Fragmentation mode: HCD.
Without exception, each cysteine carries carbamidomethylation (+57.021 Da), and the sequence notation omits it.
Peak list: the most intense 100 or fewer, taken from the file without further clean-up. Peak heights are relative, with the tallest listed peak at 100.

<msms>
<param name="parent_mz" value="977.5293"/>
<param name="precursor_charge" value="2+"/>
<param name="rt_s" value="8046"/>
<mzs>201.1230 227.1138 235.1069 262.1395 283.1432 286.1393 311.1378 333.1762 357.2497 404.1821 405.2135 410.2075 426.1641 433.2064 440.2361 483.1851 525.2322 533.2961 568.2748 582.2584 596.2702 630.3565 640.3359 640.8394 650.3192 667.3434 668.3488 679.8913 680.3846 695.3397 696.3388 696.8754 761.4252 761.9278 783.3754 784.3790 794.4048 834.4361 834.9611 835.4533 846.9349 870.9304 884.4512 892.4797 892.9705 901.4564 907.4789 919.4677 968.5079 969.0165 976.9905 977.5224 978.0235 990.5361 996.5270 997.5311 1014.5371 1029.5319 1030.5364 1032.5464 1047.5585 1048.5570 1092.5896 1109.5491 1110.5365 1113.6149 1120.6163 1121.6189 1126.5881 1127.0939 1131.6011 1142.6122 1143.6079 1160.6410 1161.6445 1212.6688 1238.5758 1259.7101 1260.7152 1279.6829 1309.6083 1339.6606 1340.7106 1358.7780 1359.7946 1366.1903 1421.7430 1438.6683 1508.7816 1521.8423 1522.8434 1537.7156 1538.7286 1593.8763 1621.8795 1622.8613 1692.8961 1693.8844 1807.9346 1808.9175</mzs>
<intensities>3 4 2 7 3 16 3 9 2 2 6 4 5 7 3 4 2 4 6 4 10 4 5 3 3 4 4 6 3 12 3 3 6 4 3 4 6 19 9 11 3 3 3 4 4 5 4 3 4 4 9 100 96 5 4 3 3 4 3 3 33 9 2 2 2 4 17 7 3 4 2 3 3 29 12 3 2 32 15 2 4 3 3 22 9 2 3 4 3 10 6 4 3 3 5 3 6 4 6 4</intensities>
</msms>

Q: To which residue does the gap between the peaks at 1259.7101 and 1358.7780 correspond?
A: Difference 99.0679, in line with valine (V) (residue mass 99.0684).

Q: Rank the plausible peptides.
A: GLDFYVVLGRPGFSIADK
Confidence: 99%

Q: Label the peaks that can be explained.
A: 977.5224: precursor++ | 978.0235: precursor++ iso1 | 1047.5585: y_10+ | 1259.7101: y_12+ | 1160.6410: y_11+ | 1358.7780: y_13+ | 834.4361: y_8+ | 1120.6163: b_10+ | 286.1393: b_3+ | 1260.7152: y_12+ iso1 | 695.3397: b_6+ | 1161.6445: y_11+ iso1 | 596.2702: b_5+ | 1521.8423: y_14+ | 1048.5570: y_10+ iso1 | 834.9611: y_15++ | 333.1762: y_3+ | 1121.6189: b_10+ iso1 | 262.1395: y_2+ | 433.2064: b_4+ | 405.2135: a_4+ | 1807.9346: b_17+ | 568.2748: a_5+ | 1522.8434: y_14+ iso1 | 794.4048: b_7+ | 1692.8961: b_16+ | 679.8913: y_13++ | 761.4252: y_14++ | 1621.8795: b_15+ | 426.1641: int. DFY | 990.5361: y_9+ | 533.2961: y_5+ | 761.9278: y_14++ iso1 | 667.3434: a_6+ | 892.4797: y_16++ | 630.3565: y_12++ | 410.2075: int. FYV | 1593.8763: a_15+ | 201.1230: int. SI | 1421.7430: b_13+ | 311.1378: int. FY | 283.1432: int. FY-CO | 1508.7816: b_14+ | 696.3388: b_6+ iso1 | 525.2322: int. DFYV | 235.1069: int. FS

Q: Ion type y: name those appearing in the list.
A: y2, y3, y5, y8, y9, y10, y11, y12, y13, y14, y15 and y16.

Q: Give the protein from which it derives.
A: Large ribosomal subunit protein uL5 (RPL11, P62913), residues 127 to 144.